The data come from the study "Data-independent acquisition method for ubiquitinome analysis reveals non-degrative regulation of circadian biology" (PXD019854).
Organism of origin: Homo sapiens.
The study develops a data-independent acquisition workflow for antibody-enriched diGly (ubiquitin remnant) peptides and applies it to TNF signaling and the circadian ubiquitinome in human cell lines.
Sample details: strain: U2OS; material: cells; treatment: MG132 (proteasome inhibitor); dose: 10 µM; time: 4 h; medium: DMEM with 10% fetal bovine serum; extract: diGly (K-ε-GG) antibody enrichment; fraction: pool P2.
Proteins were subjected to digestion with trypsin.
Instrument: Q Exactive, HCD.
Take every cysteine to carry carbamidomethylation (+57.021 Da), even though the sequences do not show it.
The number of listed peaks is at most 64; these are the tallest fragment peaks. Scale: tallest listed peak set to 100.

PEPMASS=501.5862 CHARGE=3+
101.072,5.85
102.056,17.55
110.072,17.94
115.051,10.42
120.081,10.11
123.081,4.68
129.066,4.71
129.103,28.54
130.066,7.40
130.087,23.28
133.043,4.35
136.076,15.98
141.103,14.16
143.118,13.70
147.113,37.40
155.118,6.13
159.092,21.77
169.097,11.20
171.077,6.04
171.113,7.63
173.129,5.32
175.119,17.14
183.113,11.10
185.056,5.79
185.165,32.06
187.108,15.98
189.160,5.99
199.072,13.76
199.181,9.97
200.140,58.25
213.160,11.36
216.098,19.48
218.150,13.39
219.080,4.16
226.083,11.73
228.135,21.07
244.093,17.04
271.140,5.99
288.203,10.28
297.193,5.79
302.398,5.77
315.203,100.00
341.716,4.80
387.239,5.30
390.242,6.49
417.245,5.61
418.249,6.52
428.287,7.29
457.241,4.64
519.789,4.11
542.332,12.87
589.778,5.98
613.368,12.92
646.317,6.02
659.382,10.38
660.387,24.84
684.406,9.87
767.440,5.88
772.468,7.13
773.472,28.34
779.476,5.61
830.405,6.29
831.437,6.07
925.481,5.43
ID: NEWK[GG]M[Oxidation]AANIPAK
Confidence: confident, 99%
PTMs: a diglycine remnant of ubiquitin on K4 and oxidation on M5 | Theoretical neutral mass: 1501.7347 Da | Precursor error: +1.3 ppm | Intensity explained: 47% | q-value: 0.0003 | Order taken from the database: N1-E2, W3-K4
Peaks accounted for:
102.056 imm. E
129.103 y_1-H2O
130.087 y_1-NH3
147.113 y_1
159.092 imm. W
200.140 y_2-H2O
216.098 a_2
218.150 y_2
226.083 b_2-H2O
244.093 b_2
297.193 y_3-H2O
315.203 y_3
428.287 y_4
542.332 y_5
613.368 y_6
684.406 y_7
767.440 y_8-CH4SO
831.437 y_8